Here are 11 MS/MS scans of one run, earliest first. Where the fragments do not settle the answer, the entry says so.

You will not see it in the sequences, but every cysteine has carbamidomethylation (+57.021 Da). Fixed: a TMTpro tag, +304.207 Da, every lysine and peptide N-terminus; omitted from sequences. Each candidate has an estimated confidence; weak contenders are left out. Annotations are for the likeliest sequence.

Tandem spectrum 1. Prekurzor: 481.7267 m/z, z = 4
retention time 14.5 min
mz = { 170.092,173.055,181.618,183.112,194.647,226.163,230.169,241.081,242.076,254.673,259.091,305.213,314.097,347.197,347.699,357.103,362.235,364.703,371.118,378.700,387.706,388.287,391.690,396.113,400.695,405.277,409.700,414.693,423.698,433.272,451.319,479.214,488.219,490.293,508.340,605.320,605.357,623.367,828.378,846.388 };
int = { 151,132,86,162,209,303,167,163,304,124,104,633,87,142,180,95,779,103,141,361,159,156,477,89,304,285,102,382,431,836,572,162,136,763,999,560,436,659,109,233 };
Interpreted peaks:
mz,ion
508.340,y2+
433.272,b2+
362.235,b1+
490.293,b3+
623.367,y3+
305.213,cleaved tag
451.319,y1+
605.320,b4+
605.357,y3-H2O+
226.163,y1++
405.277,a2+
846.388,b7-H3PO4+
241.081,int. EE-H2O
173.055,int. GD
254.673,y2++
259.091,int. EE
Peptide matches:
  GAGDGS(ph)DEEVDGK 99%
Precursor error: +1.1 ppm | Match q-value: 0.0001 | Source protein: Myosin-9 (MYH9, P35579) | Residues: 1938-1950 | Stretches of unproven order: G5-V10

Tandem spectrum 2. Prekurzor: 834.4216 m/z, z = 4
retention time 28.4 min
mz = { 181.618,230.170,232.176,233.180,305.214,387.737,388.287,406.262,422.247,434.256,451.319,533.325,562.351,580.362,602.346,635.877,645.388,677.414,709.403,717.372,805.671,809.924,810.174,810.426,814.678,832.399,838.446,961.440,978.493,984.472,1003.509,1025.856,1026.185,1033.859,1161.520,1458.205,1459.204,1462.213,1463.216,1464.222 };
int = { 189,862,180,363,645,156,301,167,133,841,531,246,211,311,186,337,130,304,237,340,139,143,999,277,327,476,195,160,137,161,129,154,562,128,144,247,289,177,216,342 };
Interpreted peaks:
mz,ion
434.256,b1+
305.214,cleaved tag
451.319,y1+
832.399,b5-H3PO4+
717.372,b4-H3PO4+
635.877,y5++
580.362,y2+
533.325,b2+
709.403,y3+
562.351,y2-H2O+
838.446,y4+
602.346,b3-H3PO4+
406.262,a1+
961.440,b6-H3PO4+
1161.520,b8-H3PO4+
809.924,p-H3PO4++++
Peptide matches:
  EVS(ph)DDEAEEKEDKEEEK 99%
Precursor error: +2.3 ppm | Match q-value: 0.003 | Source protein: Heat shock protein HSP 90-alpha (HSP90AA1, P07900) | Residues: 229-245 | Stretches of unproven order: S3-D12

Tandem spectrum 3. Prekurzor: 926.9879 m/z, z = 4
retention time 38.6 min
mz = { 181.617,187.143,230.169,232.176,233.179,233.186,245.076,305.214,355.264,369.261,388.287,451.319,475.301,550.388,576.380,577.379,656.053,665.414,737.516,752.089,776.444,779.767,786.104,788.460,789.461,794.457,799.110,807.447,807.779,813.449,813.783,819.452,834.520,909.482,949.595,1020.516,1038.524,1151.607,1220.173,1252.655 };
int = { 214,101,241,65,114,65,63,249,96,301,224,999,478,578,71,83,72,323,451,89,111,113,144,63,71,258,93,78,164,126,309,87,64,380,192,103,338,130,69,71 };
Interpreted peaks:
mz,ion
451.319,y1+
550.388,y2+
475.301,b3++
737.516,b1+
909.482,y5+
1038.524,y6+
665.414,y3+
369.261,b1++
794.457,y4+
305.214,cleaved tag
949.595,b3+
1151.607,y7+
776.444,y4-H2O+
1020.516,y6-H2O+
1252.655,y8+
245.076,int. ED
Peptide matches:
  KPDGVKES(ph)TESSNTTIEDEDVK 25%
  KPDGVKESTES(ph)SNTTIEDEDVK 25%
  KPDGVKESTESS(ph)NTTIEDEDVK 25%
  KPDGVKEST(ph)ESSNTTIEDEDVK 10%
  something else 15%
Localization is not certain.
Source protein: Calcium/calmodulin-dependent protein kinase type II subunit delta (CAMK2D, Q13557) | Residues: 323-344

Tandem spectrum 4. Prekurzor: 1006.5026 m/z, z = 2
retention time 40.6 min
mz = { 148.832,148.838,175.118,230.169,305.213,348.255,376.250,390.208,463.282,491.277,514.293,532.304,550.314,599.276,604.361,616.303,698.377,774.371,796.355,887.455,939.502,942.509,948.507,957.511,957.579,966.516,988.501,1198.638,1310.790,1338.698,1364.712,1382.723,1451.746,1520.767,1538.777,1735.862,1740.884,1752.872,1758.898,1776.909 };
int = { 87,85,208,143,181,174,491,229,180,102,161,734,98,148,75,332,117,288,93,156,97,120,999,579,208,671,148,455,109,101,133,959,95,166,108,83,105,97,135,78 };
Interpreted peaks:
mz,ion
1382.723,y13+
532.304,b3-H3PO4+
957.511,p-H3PO4++
376.250,b1+
1198.638,y11+
616.303,y5+
774.371,y7+
390.208,y3+
175.118,y1+
305.213,cleaved tag
463.282,b2+
348.255,a1+
887.455,y8+
988.501,y9+
599.276,y5-NH3+
1364.712,y13-H2O+
1538.777,y15-H3PO4+
1451.746,y14-H3PO4+
796.355,b5-H2O+
Peptide matches:
  ASS(ph)PSPLTIGTPESQR 75%
  ASSPS(ph)PLTIGTPESQR 20%
Localization is not certain.
Source protein: mRNA-decapping enzyme 1A (DCP1A, Q9NPI6) | Residues: 521-536

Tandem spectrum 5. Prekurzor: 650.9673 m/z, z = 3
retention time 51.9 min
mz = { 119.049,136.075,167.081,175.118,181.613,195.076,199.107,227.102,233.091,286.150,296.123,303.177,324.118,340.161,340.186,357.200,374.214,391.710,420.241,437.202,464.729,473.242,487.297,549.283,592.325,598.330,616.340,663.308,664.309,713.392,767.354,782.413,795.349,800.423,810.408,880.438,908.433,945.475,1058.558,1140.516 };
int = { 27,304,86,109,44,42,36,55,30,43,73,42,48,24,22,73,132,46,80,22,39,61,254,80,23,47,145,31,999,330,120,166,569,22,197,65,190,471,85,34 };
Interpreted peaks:
mz,ion
664.309,b3+
795.349,b4+
945.475,y8-H3PO4+
713.392,y6+
136.075,immonium Y
487.297,y4+
908.433,b5+
782.413,y7-H3PO4+
616.340,y5+
374.214,y3+
767.354,a4+
175.118,y1+
1058.558,y9-H3PO4+
420.241,b1+
549.283,b2+
357.200,y6++
880.438,a5+
473.242,y8-H3PO4++
227.102,int. PE
598.330,y5-H2O+
391.710,y7-H3PO4++
286.150,y2-NH3+
303.177,y2+
199.107,int. PE-CO
1140.516,b7-H3PO4+
340.186,int. PEL
Peptide matches:
  DEDMLYS(ph)PELAQR 99%
Precursor error: +1.8 ppm | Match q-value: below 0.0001 | Source protein: WW domain-binding protein 11 (WBP11, Q9Y2W2) | Residues: 231-243 | Stretches of unproven order: Y6-S7

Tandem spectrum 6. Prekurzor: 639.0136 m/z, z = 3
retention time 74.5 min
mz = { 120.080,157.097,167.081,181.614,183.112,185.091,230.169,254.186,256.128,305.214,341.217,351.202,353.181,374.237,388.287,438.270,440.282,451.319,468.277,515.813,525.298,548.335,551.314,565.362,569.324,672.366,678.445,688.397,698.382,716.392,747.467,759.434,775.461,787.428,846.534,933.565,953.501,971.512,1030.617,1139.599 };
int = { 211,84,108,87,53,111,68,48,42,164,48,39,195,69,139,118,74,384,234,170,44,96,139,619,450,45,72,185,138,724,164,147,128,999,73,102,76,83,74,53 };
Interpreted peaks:
mz,ion
787.428,b4+
716.392,b3+
565.362,y2+
569.324,b2+
451.319,y1+
468.277,b1+
120.080,immonium F
688.397,a3+
515.813,y7-H3PO4++
305.214,cleaved tag
747.467,y4-H3PO4+
759.434,a4+
551.314,b2-H2O+
698.382,b3-H2O+
185.091,int. PS
167.081,int. PS-H2O
933.565,y6-H3PO4+
548.335,y2-NH3+
157.097,int. PS-CO
971.512,b6+
953.501,b6-H2O+
440.282,a1+
1030.617,y7-H3PO4+
846.534,y5-H3PO4+
678.445,y3+
374.237,y4-H3PO4++
1139.599,b8-H3PO4+
256.128,int. APS
Peptide matches:
  YTFAPSVS(ph)LNK 99%
Precursor error: +2.1 ppm | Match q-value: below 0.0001 | Source protein: PDZ and LIM domain protein 7 (PDLIM7, Q9NR12) | Residues: 104-114 | Stretches of unproven order: P5-S6, V7-S8

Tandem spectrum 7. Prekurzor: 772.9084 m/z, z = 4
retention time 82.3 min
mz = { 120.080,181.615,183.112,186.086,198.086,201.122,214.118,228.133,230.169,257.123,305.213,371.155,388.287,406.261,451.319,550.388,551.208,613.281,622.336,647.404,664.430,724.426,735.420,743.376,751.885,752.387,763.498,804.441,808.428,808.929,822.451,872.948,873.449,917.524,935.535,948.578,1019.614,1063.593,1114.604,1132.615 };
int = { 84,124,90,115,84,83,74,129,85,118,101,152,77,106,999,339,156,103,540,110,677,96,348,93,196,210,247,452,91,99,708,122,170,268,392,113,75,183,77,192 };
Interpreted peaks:
mz,ion
451.319,y1+
822.451,b5+
664.430,y3+
622.336,b3+
804.441,b5-H2O+
935.535,b6+
735.420,b4+
550.388,y2+
917.524,b6-H2O+
763.498,y4+
1132.615,b8-H3PO4+
1063.593,b7+
371.155,int. PSAD
228.133,int. VQ
257.123,int. QAG
186.086,int. GQ
948.578,y6+
647.404,y3-NH3+
406.261,b1+
613.281,int. PSADLE
305.213,cleaved tag
183.112,int. LS-H2O
201.122,int. LS
1019.614,y7+
214.118,int. VN
Peptide matches:
  TTDLSIQS(ph)PSADLEVQAGQVNVK 90%
  TTDLSIQSPS(ph)ADLEVQAGQVNVK 10%
Localization is not certain.
Precursor error: +1.9 ppm | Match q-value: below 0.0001 | Source protein: Protein AHNAK2 (AHNAK2, Q8IVF2) | Residues: 1703-1725 | Stretches of unproven order: T2-D3, S8-Q16, G18-Q19

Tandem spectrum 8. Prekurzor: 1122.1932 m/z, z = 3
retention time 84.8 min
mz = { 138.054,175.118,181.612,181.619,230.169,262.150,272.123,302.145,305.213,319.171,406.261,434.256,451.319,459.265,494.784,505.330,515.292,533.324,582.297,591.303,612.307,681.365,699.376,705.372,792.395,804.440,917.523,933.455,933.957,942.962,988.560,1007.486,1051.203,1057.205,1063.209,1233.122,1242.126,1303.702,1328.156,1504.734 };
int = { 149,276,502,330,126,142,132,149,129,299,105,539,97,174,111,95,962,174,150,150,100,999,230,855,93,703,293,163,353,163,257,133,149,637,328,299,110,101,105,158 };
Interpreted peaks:
mz,ion
681.365,y7-H3PO4+
515.292,y5+
705.372,b4+
804.440,b5+
434.256,b1+
319.171,y3+
917.523,b6+
175.118,y1+
988.560,b7+
533.324,b2+
591.303,y11-H3PO4++
302.145,y3-NH3+
262.150,y2+
272.123,int. VGD
305.213,cleaved tag
406.261,a1+
1303.702,b10+
505.330,a2+
Peptide matches:
  EVGDVIALSDITS(ph)SGAADRSQEPS(ph)PVGSR 30%
  EVGDVIALSDITSS(ph)GAADRSQEPS(ph)PVGSR 25%
  EVGDVIALSDIT(ph)SSGAADRSQEPS(ph)PVGSR 15%
  something else 30%
Localization is not certain.

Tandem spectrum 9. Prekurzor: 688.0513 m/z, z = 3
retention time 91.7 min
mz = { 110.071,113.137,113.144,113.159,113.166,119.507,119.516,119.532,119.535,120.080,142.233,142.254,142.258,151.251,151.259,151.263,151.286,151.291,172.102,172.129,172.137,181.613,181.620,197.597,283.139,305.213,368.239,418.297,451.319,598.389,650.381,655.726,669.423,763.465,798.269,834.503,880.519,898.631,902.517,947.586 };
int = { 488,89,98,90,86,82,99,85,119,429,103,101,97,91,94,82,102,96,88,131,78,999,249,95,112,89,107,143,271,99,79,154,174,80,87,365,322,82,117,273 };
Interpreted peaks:
mz,ion
110.071,immonium H
120.080,immonium F
834.503,b5-H3PO4+
880.519,y5+
947.586,b6-H3PO4+
451.319,y1+
669.423,y3+
418.297,b1+
283.139,int. PNA
598.389,y2+
305.213,cleaved tag
763.465,b4-H3PO4+
650.381,b3-H3PO4+
Peptide matches:
  LYS(ph)LALHPNAFK 99%
Precursor error: +0.5 ppm | Source protein: DNA-dependent protein kinase catalytic subunit (PRKDC, P78527) | Residues: 1063-1074 | Stretches of unproven order: Y2-H7, P8-N9

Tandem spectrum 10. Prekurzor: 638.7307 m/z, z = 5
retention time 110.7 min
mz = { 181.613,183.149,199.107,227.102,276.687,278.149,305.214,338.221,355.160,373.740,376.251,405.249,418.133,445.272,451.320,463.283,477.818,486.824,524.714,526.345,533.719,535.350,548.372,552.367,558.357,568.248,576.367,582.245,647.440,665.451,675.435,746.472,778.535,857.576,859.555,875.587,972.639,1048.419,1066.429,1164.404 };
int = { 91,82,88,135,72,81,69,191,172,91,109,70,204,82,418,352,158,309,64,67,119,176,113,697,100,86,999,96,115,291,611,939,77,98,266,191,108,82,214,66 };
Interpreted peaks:
mz,ion
576.367,b3+
746.472,b5+
552.367,y2+
675.435,b4+
451.320,y1+
463.283,b2+
486.824,y6++
665.451,y3+
859.555,b6+
875.587,y5+
535.350,y7++
355.160,int. PEQ
477.818,y6-H2O++
227.102,int. PE
647.440,y3-H2O+
548.372,a3+
376.251,b1+
972.639,y6+
558.357,b3-H2O+
857.576,y5-H2O+
199.107,int. PE-CO
445.272,b2-H2O+
778.535,y4+
276.687,y2++
405.249,int. PPPL
305.214,cleaved tag
526.345,y7-H2O++
Peptide matches:
  ASLVALPEQTAS(ph)EEET(ph)PPPLLTK 45%
  ASLVALPEQT(ph)ASEEET(ph)PPPLLTK 35%
  ASLVALPEQT(ph)AS(ph)EEETPPPLLTK 20%
Localization is not certain.
Source protein: Apoptotic chromatin condensation inducer in the nucleus (ACIN1, Q9UKV3) | Residues: 399-421

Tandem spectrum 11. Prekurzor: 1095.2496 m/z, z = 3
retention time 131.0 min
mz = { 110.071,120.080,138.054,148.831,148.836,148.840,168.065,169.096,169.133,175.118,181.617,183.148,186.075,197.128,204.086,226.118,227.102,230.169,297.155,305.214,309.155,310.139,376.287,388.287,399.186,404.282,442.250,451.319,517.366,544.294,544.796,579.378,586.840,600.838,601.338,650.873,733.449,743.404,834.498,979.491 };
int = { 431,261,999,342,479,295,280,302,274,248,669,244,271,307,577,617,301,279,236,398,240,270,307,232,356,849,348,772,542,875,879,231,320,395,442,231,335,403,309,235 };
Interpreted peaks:
mz,ion
544.796,b7++ 13C
544.294,b7++
404.282,b1+
451.319,y1+
517.366,b2+
601.338,b8++ 13C
110.071,immonium H
743.404,b11++
305.214,cleaved tag
600.838,b8++
442.250,b5++
733.449,y4-H3PO4+
834.498,y5-H3PO4+
376.287,a1+
120.080,immonium F
579.378,y2+
Peptide matches:
  VIHDNFGIVEGLMTTVHAITAT(ph)QK 80%
  VIHDNFGIVEGLMTTVHAIT(ph)ATQK 10%
Localization is not certain.
Source protein: Glyceraldehyde-3-phosphate dehydrogenase (GAPDH, P04406) | Residues: 163-186

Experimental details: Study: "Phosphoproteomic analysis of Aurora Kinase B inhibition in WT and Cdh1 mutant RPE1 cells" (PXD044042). Sample from Homo sapiens. Conditions of this sample: strain: RPE1; material: cells; tmt mix: wild type and Cdh1 mutant, barasertib and untreated. The proteins were cleaved with trypsin. Acquisition details: instrument Orbitrap Eclipse, fragmentation HCD.